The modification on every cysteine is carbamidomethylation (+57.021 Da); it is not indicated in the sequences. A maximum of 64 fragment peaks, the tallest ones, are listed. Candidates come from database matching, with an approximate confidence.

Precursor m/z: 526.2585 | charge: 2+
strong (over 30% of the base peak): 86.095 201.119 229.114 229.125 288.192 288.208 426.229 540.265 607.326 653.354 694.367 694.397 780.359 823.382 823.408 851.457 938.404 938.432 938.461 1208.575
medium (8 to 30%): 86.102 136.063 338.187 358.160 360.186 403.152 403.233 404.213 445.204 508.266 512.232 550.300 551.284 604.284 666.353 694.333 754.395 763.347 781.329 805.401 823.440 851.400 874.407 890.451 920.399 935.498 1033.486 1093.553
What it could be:
* IDESGFDIR (confidence 0.99)
PTMs: none
Elemental formula: C45H70N12O17
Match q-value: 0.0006
Protein's organism: Escherichia coli
Peak annotations: immonium L/I (86.095), b2 (229.114), y2 (288.208), b3 (358.160), y3 (403.233), y4 (550.300), y5 (607.326), y7 (823.382), y8-H2O (920.399), y8 (938.432)

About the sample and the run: The sample is from Escherichia coli. The sample: extract: phosphopeptide enrichment. Proteins were proteolysed with trypsin. Instrument of acquisition: TripleTOF 5600.